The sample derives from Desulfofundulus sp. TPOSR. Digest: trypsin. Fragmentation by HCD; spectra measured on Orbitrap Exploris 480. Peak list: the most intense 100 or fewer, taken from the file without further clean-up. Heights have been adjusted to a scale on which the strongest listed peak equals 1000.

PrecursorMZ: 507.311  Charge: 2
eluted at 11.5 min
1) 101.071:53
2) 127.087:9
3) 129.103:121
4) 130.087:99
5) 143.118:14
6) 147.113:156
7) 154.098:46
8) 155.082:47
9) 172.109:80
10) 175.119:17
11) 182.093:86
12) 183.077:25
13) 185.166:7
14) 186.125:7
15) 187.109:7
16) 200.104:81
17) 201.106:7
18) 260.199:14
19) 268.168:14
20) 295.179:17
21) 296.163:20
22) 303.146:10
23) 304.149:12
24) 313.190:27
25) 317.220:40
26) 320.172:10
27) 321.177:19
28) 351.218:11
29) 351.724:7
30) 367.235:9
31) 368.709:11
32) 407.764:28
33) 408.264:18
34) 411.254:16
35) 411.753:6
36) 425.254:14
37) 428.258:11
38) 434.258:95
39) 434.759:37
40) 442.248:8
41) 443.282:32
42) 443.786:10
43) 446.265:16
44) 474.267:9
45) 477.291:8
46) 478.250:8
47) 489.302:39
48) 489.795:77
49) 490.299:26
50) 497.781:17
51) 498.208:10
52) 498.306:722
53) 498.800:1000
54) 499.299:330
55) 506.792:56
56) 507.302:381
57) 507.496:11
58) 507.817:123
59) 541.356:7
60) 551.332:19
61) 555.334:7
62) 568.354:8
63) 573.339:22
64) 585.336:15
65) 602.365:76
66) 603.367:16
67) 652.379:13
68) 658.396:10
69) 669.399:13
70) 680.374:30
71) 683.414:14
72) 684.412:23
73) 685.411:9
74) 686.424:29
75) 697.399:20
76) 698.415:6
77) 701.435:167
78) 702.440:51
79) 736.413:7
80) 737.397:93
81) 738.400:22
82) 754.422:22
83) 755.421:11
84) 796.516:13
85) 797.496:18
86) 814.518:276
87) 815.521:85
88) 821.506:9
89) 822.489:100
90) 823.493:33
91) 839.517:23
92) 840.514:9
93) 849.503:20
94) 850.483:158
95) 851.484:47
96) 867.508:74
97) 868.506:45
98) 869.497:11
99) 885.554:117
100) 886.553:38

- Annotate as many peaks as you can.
  y1 (147.113), y2 (260.199), y3 (317.220), y4 (446.265), y5 (602.365), y6 (701.435), y6++ (351.218), y7 (814.518), y7++ (407.764), y8 (885.554), y8++ (443.282), b2 (200.104), b3 (313.190), b5 (568.354), b6 (697.399), b7 (754.422), b8 (867.508), b8++ (434.258), y1-H2O (129.103), y1-NH3 (130.087), y4-H2O (428.258), y5-NH3 (585.336), y6-NH3 (684.412), y7-H2O (796.516), y7-NH3 (797.496), b2-H2O (182.093), b2-NH3 (183.077), b3-H2O (295.179), b3-NH3 (296.163), b5-NH3 (551.332), b6-NH3 (680.374), b7-H2O (736.413), b7-NH3 (737.397), b7-H2O++ (368.709), b8-H2O (849.503), b8-NH3 (850.483), b8-H2O++ (425.254), a1 (101.071), a2 (172.109), a8 (839.517), precursor-H2O++ (498.306), precursor-NH3++ (498.800), b2 13C (201.106), y7++ 13C (408.264), b8++ 13C (434.759), y8++ 13C (443.786), precursor-NH3++ 13C (499.299), y5 13C (603.367), y6-NH3 13C (685.411), y6 13C (702.440), b7-NH3 13C (738.400), b7 13C (755.421), y7 13C (815.521), a8 13C (840.514), b8-NH3 13C (851.484), b8 13C (868.506), y8 13C (886.553)

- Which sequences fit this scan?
  QAIVREGLK [high]

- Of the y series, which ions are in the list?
  y1, y2, y3, y4, y5, y6, y7 and y8.

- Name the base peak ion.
  The ion observed at m/z 498.800 is precursor-NH3++. It represents the whole peptide after loss of ammonia.

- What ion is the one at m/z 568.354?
  Peak m/z 568.354 -> b5: the first 5 residues (QAIVR), charge 1+.